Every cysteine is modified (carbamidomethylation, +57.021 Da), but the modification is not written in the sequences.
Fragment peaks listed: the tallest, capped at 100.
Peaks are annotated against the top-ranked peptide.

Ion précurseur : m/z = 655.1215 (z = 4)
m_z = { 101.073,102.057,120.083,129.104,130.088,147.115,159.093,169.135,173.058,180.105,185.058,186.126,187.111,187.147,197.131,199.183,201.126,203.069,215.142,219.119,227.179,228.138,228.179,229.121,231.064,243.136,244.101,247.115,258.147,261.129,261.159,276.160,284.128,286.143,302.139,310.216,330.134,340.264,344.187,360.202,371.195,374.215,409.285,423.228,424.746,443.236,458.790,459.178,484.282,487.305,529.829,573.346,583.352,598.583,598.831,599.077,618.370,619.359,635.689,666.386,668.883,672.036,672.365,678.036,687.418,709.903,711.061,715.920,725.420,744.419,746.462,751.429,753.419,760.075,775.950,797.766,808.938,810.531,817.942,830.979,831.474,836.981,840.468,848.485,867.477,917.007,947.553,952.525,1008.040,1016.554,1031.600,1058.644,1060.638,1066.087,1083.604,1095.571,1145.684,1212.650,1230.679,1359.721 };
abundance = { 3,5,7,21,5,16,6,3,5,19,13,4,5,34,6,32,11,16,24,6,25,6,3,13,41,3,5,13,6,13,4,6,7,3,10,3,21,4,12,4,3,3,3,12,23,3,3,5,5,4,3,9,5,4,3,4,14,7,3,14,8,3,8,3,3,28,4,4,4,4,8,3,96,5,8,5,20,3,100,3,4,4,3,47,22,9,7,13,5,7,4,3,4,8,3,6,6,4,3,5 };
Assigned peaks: 147.12 (y1), 261.16 (y2), 618.37 (y5), 746.46 (y6), 458.79 (y8++), 1031.60 (y9), 687.42 (y12++), 830.98 (y15++), 917.01 (y17++), 952.53 (y18++), 1016.55 (y19++), 678.04 (y19+++), 1066.09 (y20++), 711.06 (y20+++), 760.08 (y21+++), 797.77 (y22+++), 227.18 (b2), 340.26 (b3), 487.31 (b4), 129.10 (y1-H2O), 130.09 (y1-NH3), 1008.04 (y19-NH3++), 199.18 (a2), 101.07 (immonium Q), 120.08 (immonium F), 228.18 (b2 iso1), 831.47 (y15++ iso1)
Suggested sequence: ILLM(ox)VQAGDATDKTIDAVKPFLNK
Conf.: confident, 99%
Mods: oxidation on M4
Elemental formula: C117H197N29O36S
Calculated mass: 2616.4197 Da
Error: +14.2 ppm
Matched intensity: 21%
Bonds covered: 14 of 23
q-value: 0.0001
Protein match: 6-phosphogluconate dehydrogenase, decarboxylating (gndA, A0A1D2LDY5)
Observed mass: 2616.457 Da

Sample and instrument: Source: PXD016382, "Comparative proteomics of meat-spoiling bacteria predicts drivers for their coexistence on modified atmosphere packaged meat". Conditions of this sample: material: bacterial cells; medium: meat simulation medium; time: exponential growth phase. The enzyme used for digestion was trypsin. The fragmentation method was HCD, and the measurements were made on Q Exactive HF-X.